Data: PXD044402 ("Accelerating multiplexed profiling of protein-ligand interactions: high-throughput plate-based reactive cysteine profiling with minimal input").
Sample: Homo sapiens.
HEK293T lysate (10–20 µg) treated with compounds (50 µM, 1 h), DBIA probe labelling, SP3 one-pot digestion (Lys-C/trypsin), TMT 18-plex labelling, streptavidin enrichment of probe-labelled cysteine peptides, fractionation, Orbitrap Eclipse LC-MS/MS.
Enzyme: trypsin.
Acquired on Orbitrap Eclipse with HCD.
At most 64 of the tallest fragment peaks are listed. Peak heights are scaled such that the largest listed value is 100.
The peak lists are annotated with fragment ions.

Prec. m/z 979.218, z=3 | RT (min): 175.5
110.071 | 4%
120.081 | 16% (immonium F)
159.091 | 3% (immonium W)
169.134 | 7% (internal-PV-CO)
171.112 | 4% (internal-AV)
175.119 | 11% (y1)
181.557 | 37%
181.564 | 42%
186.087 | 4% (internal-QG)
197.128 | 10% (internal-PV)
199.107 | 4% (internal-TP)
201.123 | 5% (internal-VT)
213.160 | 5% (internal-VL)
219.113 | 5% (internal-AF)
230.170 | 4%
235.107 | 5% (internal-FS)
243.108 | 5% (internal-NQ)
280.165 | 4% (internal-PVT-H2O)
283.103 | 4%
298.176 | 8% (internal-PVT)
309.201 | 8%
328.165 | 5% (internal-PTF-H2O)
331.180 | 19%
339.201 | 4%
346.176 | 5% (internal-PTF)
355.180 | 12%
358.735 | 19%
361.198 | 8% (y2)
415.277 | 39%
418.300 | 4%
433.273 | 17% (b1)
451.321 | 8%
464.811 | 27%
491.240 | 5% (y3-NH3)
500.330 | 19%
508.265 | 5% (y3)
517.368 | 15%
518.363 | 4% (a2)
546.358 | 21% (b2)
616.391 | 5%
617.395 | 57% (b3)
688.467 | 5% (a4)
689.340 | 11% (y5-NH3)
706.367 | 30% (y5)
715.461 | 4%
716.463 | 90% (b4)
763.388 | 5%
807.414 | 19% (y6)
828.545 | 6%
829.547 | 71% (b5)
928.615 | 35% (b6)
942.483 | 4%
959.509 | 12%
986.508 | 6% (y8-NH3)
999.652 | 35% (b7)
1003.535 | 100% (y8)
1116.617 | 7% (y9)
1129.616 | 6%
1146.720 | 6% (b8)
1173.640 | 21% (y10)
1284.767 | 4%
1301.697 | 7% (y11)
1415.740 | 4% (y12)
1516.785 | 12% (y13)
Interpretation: (tmtpro)-QLAVLVAFSSVTNQGLPVTPTFWR (confidence 99%)
Molecular formula: C131[13C]7H216N32[15N]2O36
Theoretical neutral mass: 2934.6292 Da
Matched intensity: 69%
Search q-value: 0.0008
Source protein: Myb-binding protein 1A (MYBBP1A, Q9BQG0)
Location: 370-393
Taxon: Homo sapiens
Observed mass: 2934.632 Da
Order not shown by the fragments: S9-V11, P17-V18, P20-T21